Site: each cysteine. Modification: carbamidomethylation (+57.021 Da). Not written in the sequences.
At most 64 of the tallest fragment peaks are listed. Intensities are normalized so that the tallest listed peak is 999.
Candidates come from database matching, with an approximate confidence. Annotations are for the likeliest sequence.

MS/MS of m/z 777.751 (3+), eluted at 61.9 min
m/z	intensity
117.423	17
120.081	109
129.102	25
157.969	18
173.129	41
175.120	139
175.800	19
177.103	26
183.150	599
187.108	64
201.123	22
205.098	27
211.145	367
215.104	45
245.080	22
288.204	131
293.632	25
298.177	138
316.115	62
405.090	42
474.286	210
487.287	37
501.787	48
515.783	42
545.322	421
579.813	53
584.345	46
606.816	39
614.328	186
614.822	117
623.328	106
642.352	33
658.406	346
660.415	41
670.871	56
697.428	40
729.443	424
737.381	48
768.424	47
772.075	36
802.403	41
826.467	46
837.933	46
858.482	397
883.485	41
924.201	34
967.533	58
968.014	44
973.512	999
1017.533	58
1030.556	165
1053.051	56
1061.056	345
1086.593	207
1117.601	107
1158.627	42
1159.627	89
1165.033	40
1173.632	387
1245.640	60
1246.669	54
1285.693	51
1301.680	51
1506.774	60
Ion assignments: 175.120: y1 +R; 288.204: y2 +L; 474.286: y3 +W; 545.322: y4 +A; 658.406: y5 +I; 729.443: y6 +A; 858.482: y7 +E; 973.512: y8 +D; 1086.593: y9 +I; 1173.632: y10 +S; 1301.680: y11 +Q; 1017.533: y18^2+; 1061.056: y19^2+ +S; 1117.601: y20^2+ +L; 211.145: b2 +PL; 298.177: b3 +S; 584.345: b6 +TGK; 697.428: b7 +L; 826.467: b8 +E; 883.485: b9 +G; 1030.556: b10 +F; 515.783: b10^2+; 1158.627: b11 +Q; 579.813: b11^2+; 1245.640: b12 +S; 623.328: b12^2+; 737.381: b14^2+ +ID; 642.352: y11-H2O^2+; 614.328: b12-H2O^2+; 614.822: b12-NH3^2+; 670.871: b13-H2O^2+; 183.150: a2; 772.075: precursor-NH3^3+; 173.129: internal LS-CO; 177.103: internal GF-CO; 201.123: internal LS; 205.098: internal GF; 245.080: internal DE; 316.115: internal DEA; 120.081: imm(F)
Match: PLSTGKLEGFQSIDEAIAWLR
Confidence in the match: 99%
Alternative assignments: -
Calculated mass: 2330.2270 Da; Explained intensity: 87%; Protein match: Protein FAM167A (FAM167A, Q96KS9)

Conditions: Sampled organism(s): Homo sapiens. Enzymatic digestion was performed using trypsin. These are HCD spectra.